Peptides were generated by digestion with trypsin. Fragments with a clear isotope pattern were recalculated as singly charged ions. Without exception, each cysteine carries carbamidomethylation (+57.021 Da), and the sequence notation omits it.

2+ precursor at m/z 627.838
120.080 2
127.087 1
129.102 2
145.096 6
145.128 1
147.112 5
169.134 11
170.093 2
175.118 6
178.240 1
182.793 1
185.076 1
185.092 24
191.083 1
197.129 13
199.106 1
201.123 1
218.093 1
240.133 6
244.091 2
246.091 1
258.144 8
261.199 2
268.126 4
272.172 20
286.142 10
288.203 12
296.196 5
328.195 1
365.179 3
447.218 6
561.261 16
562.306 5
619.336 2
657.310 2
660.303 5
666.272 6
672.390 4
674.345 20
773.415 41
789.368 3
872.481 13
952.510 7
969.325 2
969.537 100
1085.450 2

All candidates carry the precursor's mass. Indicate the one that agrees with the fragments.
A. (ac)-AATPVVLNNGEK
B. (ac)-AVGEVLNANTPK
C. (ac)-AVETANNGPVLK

Option A.

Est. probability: 99%
Fragment ions:
129.102 → y1-H2O
147.112 → y1
169.134 → internal PV-CO
185.092 → b2
197.129 → internal PV
199.106 → internal TP
258.144 → a3
268.126 → b3-H2O
286.142 → b3
296.196 → internal PVV
365.179 → b4-H2O
447.218 → y4
561.261 → y5
562.306 → y11-H2O++
674.345 → y6
773.415 → y7
872.481 → y8
952.510 → y9-NH3
969.537 → y9